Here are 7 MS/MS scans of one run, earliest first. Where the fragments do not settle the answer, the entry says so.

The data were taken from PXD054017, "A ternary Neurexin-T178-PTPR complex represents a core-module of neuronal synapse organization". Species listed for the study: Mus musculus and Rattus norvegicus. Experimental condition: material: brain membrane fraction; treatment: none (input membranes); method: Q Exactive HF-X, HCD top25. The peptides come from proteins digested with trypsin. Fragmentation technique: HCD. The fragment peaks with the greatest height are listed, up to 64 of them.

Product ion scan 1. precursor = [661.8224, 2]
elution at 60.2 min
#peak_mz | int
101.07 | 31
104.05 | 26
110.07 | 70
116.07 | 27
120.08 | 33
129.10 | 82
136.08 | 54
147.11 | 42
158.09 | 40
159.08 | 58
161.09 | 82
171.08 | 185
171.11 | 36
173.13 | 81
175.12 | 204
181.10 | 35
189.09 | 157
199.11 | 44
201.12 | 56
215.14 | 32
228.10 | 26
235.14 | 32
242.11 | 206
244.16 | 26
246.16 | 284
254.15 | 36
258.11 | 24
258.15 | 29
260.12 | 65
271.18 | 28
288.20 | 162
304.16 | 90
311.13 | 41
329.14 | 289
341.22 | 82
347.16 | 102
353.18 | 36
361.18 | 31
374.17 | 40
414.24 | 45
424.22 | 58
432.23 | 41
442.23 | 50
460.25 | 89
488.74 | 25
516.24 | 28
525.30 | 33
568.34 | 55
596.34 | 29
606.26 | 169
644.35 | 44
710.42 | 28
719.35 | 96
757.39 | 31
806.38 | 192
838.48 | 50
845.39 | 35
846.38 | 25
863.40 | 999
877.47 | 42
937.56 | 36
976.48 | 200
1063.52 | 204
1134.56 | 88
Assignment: unassigned
Observed mass: 1321.630 Da

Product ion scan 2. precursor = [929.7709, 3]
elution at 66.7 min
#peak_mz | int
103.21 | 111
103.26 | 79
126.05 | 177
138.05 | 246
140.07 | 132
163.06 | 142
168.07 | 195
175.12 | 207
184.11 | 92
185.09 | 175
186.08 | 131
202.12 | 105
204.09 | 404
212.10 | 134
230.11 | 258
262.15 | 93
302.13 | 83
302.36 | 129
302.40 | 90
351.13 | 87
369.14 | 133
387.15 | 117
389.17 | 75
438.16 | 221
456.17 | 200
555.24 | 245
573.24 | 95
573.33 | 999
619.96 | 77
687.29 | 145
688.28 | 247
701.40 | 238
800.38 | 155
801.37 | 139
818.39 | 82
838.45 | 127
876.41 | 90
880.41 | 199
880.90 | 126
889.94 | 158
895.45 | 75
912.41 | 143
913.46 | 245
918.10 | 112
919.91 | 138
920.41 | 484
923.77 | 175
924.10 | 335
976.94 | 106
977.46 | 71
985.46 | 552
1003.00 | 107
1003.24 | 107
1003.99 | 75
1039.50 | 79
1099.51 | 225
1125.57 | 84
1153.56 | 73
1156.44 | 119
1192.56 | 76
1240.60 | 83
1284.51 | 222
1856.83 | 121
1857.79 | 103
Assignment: QTSSSVDIIPGSC(+71.04)NSSNNSHQPLTSR
Probability correct: 0.70
Could also be: none of these (0.30)
Observed mass: 2786.291 Da
Explained peaks: y1 at 175.12 | a2 at 202.12 | b2-H2O at 212.10 | b2 at 230.11 | y2 at 262.15 | internal SVD at 302.13 | b4-NH3 at 387.15 | internal SSVD at 389.17 | b6-NH3 at 573.24 | y5 at 573.33 | b7-H2O at 687.29 | b7-NH3 at 688.28 | y6 at 701.40 | b8-H2O at 800.38 | b8-NH3 at 801.37 | b8 at 818.39 | y7 at 838.45 | b9-H2O at 913.46 | y17-H2O++ at 919.91 | y17-NH3++ at 920.41 | precursor-H2O+++ at 923.77 | precursor-NH3+++ at 924.10 | y18-NH3++ at 976.94 | y18++ at 985.46 | y20++ at 1099.51 | y10 at 1153.56 | y22++ at 1192.56 | y11 at 1240.60 | y17 at 1856.83

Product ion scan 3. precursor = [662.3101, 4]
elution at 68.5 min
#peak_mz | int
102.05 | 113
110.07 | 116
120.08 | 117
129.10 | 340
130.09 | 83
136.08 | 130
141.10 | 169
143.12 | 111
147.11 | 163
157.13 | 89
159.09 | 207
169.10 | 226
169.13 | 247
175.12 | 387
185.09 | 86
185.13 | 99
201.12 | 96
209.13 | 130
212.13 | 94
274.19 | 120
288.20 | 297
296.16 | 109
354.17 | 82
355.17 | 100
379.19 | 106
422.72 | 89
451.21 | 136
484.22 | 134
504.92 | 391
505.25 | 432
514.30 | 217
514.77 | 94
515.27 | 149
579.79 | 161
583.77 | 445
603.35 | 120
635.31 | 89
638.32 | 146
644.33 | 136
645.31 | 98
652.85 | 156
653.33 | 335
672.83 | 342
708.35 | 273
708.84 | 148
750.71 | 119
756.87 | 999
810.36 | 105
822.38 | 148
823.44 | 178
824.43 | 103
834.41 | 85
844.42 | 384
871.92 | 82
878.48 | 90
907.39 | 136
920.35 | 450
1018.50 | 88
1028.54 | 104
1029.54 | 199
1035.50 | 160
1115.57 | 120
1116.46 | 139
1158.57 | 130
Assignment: ETS(+79.97)PTRGEPVPAWEGKSPEQEVR
Probability correct: 0.70
Could also be: ET(+79.97)SPTRGEPVPAWEGKSPEQEVR (0.10); ETSPT(+79.97)RGEPVPAWEGKSPEQEVR (0.05)
The site of the modification is ambiguous.
Species: Mus musculus
Observed mass: 2645.211 Da
Explained peaks, taking the likeliest candidate: a1 at 102.05 | immonium W at 159.09 | y1 at 175.12 | y2 at 274.19 | internal PAW at 355.17 | y6++ at 379.19 | y7++ at 422.72 | internal PAWE at 484.22 | y13+++ at 504.92 | y13+++ 13C at 505.25 | y9++ at 515.27 | y10++ at 579.79 | internal PTRGEP at 638.32 | y11++ at 672.83 | y12++ at 708.35 | y12++ 13C at 708.84 | y13++ at 756.87 | y7 at 844.42 | b8-H2O at 920.35 | y9 at 1029.54 | b10-H2O at 1116.46 | y10 at 1158.57

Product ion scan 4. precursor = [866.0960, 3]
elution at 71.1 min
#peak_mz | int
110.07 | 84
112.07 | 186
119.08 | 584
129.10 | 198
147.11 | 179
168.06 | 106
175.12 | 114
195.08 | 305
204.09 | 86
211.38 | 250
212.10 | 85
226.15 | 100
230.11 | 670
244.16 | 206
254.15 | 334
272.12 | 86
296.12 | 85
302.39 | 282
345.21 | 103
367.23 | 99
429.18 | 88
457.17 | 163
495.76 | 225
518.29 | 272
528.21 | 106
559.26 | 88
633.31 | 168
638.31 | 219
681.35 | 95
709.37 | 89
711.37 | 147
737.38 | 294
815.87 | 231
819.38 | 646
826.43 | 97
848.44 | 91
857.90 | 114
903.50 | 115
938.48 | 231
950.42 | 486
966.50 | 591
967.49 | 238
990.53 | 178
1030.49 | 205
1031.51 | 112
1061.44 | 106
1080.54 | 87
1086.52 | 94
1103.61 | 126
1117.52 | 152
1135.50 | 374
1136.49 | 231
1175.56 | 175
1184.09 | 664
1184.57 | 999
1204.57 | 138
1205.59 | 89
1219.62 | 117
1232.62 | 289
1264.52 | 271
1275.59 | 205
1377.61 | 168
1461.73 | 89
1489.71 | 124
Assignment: TQPVREPSAPK(+27.99)LEGQMGEDGNSIK
Probability correct: 0.40
Could also be: none of these (0.60)
Observed mass: 2595.266 Da
Explained peaks: y1-H2O at 129.10 | y1 at 147.11 | b2-H2O at 212.10 | internal PK(+27.99)-CO at 226.15 | b2 at 230.11 | internal PK(+27.99) at 254.15 | internal PK(+27.99)L at 367.23 | y5 at 518.29 | y11-H2O++ at 559.26 | y6 at 633.31 | internal PK(+27.99)LEGQ at 681.35 | b6 at 711.37 | y15++ at 815.87 | y8 at 819.38 | a9 at 938.48 | y9 at 950.42 | b9 at 966.50 | b9 13C at 967.49 | b19-NH3++ at 1031.51 | y10-NH3 at 1061.44 | y11-H2O at 1117.52 | y11 at 1135.50 | y11 13C at 1136.49 | y22-NH3++ at 1175.56 | y22++ at 1184.09 | y22++ 13C at 1184.57 | b11 at 1219.62 | y12 at 1264.52 | y13 at 1377.61 | b13 at 1461.73

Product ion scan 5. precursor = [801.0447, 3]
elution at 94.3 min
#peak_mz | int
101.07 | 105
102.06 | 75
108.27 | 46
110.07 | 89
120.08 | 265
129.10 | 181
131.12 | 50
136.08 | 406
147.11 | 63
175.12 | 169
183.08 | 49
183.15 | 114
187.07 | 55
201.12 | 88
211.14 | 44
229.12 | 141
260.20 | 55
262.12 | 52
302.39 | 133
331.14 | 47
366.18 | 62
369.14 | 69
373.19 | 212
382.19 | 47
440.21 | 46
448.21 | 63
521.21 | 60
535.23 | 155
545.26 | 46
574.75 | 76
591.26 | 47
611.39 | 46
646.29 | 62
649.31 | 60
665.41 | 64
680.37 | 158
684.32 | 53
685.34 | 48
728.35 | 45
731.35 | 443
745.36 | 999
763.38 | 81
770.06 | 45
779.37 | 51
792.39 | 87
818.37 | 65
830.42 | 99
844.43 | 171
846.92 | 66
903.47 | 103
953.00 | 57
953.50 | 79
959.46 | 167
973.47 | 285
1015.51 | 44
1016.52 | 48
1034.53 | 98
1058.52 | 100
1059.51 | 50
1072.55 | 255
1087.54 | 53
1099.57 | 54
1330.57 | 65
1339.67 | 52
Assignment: LC(+57.02)KEDTAFNSYVEVPIGC(+57.02)E(+14.02)R
Probability correct: 0.35
Could also be: none of these (0.65)
Observed mass: 2400.112 Da
Explained peaks: immonium E at 102.06 | immonium F at 120.08 | immonium Y at 136.08 | y1 at 175.12 | internal PI-CO at 183.15 | internal VE-CO at 201.12 | internal PI at 211.14 | internal VE at 229.12 | internal FN at 262.12 | internal IGC(+57.02) at 331.14 | y6++ at 373.19 | y4 at 535.23 | b10-H2O++ at 574.75 | b5 at 646.29 | y6-NH3 at 728.35 | y6 at 745.36 | y13++ at 792.39 | b7 at 818.37 | y7 at 844.43 | y8 at 973.47 | y9 at 1072.55

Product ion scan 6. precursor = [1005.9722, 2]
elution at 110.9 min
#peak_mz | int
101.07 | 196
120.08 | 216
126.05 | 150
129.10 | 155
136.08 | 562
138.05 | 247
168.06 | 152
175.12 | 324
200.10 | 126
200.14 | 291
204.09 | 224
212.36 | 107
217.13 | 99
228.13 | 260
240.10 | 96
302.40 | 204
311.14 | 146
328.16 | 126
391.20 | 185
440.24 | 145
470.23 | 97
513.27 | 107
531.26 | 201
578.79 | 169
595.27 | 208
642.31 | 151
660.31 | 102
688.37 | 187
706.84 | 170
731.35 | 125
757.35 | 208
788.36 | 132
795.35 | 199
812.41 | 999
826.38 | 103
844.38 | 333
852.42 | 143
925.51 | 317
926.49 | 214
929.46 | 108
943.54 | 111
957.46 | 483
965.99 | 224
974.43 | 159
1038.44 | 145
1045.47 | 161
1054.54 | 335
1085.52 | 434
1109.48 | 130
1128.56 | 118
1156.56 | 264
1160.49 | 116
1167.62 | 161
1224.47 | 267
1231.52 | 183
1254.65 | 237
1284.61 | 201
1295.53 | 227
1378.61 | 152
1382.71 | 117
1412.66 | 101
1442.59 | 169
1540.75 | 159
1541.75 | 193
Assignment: NLYGT(+79.97)QSLELPFQGAHR
Probability correct: 0.85
Could also be: NLY(+79.97)GTQSLELPFQGAHR (0.05)
The site of the modification is ambiguous.
Error: -3.1 ppm
Explained intensity: 35%
Observed mass: 2009.930 Da
Order taken from the database: N1-L2, G4-T5, P11-Q13, G14-H16
Explained peaks, taking the likeliest candidate: immonium Q at 101.07 | immonium F at 120.08 | immonium Y at 136.08 | y1 at 175.12 | a2 at 200.14 | b2 at 228.13 | b3 at 391.20 | y4 at 440.24 | b5-H3PO4 at 531.26 | y7 at 812.41 | y8 at 925.51 | y9 at 1054.54 | y10 at 1167.62 | y11 at 1254.65 | y12 at 1382.71

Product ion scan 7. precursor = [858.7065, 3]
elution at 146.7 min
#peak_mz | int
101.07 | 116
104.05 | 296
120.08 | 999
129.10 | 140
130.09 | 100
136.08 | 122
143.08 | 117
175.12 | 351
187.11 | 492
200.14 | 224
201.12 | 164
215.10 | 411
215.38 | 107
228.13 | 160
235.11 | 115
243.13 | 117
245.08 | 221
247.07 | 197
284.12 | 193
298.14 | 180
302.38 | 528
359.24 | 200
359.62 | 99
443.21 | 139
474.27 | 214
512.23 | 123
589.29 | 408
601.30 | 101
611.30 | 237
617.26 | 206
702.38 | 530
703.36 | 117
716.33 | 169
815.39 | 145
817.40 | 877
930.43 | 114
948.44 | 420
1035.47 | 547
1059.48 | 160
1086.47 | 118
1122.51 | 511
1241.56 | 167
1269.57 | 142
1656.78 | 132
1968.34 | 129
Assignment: not identified
Observed mass: 2573.098 Da